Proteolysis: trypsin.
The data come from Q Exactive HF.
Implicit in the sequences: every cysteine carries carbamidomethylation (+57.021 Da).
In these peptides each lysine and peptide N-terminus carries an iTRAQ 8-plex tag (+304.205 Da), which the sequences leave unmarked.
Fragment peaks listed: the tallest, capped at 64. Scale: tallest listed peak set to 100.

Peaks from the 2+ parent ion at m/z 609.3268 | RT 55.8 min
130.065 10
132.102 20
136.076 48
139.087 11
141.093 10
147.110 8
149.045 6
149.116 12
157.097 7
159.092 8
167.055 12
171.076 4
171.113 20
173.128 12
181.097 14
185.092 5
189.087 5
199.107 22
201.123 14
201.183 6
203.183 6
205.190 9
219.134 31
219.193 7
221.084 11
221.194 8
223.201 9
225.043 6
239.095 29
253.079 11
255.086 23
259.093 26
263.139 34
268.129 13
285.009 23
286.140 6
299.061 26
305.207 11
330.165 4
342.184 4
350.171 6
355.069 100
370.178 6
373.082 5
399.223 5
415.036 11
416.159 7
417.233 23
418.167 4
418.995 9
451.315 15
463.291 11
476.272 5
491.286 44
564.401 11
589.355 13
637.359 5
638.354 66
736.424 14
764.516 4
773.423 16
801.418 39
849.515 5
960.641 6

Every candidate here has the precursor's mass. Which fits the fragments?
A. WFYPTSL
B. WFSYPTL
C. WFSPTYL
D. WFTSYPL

A.

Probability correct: 95%
Peaks accounted for: 132.102 = y1 | 136.076 = imm. Y | 159.092 = imm. W | 201.123 = y2-H2O | 219.134 = y2 | 268.129 = internal PTS-H2O | 286.140 = internal PTS | 399.223 = y4-H2O | 417.233 = y4 | 463.291 = a1 | 491.286 = b1 | 638.354 = b2 | 773.423 = a3 | 801.418 = b3